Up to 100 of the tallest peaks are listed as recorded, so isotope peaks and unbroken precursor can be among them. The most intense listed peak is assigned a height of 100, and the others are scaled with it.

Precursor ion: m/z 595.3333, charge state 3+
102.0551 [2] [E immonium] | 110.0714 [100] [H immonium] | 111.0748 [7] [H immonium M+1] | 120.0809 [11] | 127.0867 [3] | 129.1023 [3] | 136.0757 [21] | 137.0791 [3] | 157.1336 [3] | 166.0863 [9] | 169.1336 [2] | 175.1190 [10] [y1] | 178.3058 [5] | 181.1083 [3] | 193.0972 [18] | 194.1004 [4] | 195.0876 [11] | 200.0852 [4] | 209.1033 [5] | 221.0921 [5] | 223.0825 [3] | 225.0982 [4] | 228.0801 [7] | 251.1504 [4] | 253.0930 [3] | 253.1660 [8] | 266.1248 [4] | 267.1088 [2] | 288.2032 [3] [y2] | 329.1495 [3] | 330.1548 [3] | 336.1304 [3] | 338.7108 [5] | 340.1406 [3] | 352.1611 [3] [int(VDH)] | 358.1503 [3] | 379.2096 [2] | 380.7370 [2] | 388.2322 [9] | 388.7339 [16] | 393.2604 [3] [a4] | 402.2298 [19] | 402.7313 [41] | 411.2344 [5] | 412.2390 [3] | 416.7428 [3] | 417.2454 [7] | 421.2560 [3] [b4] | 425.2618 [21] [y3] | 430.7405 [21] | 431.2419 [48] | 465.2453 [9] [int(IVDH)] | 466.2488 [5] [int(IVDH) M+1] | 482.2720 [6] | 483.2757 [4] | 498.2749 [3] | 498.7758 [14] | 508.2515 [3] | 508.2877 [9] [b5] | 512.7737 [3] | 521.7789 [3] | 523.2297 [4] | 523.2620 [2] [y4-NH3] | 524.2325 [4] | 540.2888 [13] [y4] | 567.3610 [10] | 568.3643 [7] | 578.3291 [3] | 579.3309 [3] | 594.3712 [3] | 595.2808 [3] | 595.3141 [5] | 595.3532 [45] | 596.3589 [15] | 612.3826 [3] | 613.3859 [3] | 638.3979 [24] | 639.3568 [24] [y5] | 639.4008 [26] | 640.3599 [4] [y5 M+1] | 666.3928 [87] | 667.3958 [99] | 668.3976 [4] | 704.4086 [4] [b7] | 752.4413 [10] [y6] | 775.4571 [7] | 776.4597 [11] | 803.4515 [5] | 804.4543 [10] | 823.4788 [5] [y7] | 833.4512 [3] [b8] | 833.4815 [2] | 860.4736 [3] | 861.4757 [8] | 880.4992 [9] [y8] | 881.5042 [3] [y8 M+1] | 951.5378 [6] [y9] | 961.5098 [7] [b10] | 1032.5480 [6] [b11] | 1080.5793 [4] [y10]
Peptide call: LGLHSPVEAGAIVDHLR, 99%
Modified residues: none; Formula: C79H130N24O23; Calculated monoisotopic mass: 1782.9741 Da; Error: +2.2 ppm; Matched intensity: 26%; Backbone bonds with an ion: 12 of 16; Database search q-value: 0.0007; Source protein: VWFD domain-containing protein (O3P69_005901, A0AAW0U7J7); Species: Scylla paramamosain

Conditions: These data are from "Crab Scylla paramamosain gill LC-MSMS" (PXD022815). In terms of species, the sample is from Scylla paramamosain. Digestion protease: trypsin. Acquisition details: instrument Orbitrap Fusion Lumos, fragmentation HCD.